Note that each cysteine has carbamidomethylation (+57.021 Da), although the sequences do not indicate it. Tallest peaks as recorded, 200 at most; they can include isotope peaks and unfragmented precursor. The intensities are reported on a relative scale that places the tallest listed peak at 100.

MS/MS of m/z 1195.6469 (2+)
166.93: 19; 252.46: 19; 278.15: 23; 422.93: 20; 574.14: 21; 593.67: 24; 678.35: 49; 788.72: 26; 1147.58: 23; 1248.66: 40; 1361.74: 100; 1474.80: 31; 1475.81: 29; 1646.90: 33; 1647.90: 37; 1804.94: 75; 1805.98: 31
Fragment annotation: y2 at 278.15, y6 at 678.35, y10 at 1147.58, y11 at 1248.66, y12 at 1361.74, y13 at 1474.80, y15 at 1646.90, y13 M+1 at 1475.81, y15 M+1 at 1647.90
Proposed peptide: IANSSLGTATIITENLISEALMK
Match probability: 0.90
Modifications: none; Chemical formula: C103H180N26O36S; Explained intensity: 61%; Bonds covered: 7 of 22; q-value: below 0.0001; Source protein: Rab11 family-interacting protein 1 (Rab11fip1, Q9D620); Location: 551-573; Organism: Mus musculus; Precursor neutral mass: 2389.279 Da

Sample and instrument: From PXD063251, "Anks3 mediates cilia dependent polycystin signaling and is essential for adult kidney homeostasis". Origin (species): Mus musculus. Enzyme used for proteolysis: trypsin. The spectra were recorded on Q Exactive Plus.